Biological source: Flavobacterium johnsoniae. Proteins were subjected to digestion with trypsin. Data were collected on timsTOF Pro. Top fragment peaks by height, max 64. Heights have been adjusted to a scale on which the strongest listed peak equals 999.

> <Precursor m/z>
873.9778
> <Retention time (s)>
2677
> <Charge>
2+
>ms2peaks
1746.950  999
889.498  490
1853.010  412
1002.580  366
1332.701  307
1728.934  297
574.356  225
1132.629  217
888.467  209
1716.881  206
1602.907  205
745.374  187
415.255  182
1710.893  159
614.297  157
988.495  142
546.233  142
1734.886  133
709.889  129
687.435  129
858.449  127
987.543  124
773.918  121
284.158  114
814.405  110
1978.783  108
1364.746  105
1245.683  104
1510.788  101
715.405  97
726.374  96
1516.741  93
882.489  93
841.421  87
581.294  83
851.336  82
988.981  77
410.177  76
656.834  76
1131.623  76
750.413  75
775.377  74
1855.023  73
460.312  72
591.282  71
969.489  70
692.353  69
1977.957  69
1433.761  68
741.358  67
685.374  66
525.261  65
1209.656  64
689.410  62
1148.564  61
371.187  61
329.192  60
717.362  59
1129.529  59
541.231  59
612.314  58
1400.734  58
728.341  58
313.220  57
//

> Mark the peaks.
460.312: y4
574.356: y5 +N
687.435: y6 +I
889.498: y8 +SD
1002.580: y9 +I
1131.623: y10 +E
1245.683: y11 +N
1332.701: y12 +S
1433.761: y13 +T
773.918: y14^2 +I
415.255: b4
745.374: b7 +SNE
858.449: b8 +I
1400.734: b13
728.341: b7-NH3
841.421: b8-NH3
1746.950: p

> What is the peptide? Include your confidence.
{"ISITSNEISDINLSIK": "confident, 99%"}

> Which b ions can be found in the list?
b4, b7, b8 and b13.

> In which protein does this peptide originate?
CarboxypepD_reg-like domain-containing protein (SAMN05444388_102348, A0A1M5J1J0), residues 437 to 452.

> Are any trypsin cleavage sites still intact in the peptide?
None present.

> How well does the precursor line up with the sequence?
Theory gives m/z 873.9778; the error is then 0.0 ppm.